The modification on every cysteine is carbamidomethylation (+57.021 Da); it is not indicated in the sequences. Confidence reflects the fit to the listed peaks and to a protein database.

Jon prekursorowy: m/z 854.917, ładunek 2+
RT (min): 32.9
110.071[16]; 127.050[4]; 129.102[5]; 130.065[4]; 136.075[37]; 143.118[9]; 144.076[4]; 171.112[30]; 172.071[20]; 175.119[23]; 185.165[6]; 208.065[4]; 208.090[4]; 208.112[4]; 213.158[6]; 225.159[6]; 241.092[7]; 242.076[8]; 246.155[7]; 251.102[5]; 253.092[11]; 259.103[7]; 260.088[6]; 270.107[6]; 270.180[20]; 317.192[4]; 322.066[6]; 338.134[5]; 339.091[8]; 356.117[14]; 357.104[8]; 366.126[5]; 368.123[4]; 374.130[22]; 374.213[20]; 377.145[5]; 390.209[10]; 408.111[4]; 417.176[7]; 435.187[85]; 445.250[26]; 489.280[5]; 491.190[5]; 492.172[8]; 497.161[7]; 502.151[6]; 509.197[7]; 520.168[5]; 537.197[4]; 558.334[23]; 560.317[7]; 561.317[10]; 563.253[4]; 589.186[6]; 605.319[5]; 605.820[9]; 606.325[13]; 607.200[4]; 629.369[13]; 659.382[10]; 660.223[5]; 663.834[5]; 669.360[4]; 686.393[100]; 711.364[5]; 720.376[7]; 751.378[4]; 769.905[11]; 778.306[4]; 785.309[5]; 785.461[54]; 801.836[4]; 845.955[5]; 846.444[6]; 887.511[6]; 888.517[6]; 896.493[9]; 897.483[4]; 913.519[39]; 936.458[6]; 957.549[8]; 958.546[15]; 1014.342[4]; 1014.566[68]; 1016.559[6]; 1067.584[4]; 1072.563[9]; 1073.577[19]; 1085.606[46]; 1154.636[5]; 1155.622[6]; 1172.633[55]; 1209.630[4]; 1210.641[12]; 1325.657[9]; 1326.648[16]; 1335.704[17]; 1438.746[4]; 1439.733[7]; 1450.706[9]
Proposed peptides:
1) NGSDYSATQVGALAGAAR, 0.99
Modifications: none; Molecular formula: C70H113N23O27; Monoisotopic mass: 1707.8176 Da; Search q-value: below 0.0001; Order not fixed by the main ion series: N1-G2
Assignments:
| m/z | ion |
|---|---|
| 175.119 | y1 |
| 246.155 | y2 |
| 317.192 | y3 |
| 374.213 | y4 |
| 445.250 | y5 |
| 558.334 | y6 |
| 629.369 | y7 |
| 686.393 | y8 |
| 785.461 | y9 |
| 913.519 | y10 |
| 1014.566 | y11 |
| 1085.606 | y12 |
| 1172.633 | y13 |
| 1335.704 | y14 |
| 172.071 | b2 |
| 259.103 | b3 |
| 374.130 | b4 |
| 537.197 | b5 |
| 669.360 | y8-NH3 |
| 896.493 | y10-NH3 |
| 1067.584 | y12-H2O |
| 1154.636 | y13-H2O |
| 241.092 | b3-H2O |
| 242.076 | b3-NH3 |
| 356.117 | b4-H2O |
| 357.104 | b4-NH3 |
| 520.168 | b5-NH3 |
| 607.200 | b6-NH3 |
| 778.306 | b8-H2O |
| 144.076 | a2 |
| 509.197 | a5 |
| 251.102 | int(YS) |
| 260.088 | int(GSD) |
| 366.126 | int(SDY) |
| 136.075 | immonium Y |

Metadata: Protease for the digest: trypsin. Setup: Q Exactive, HCD.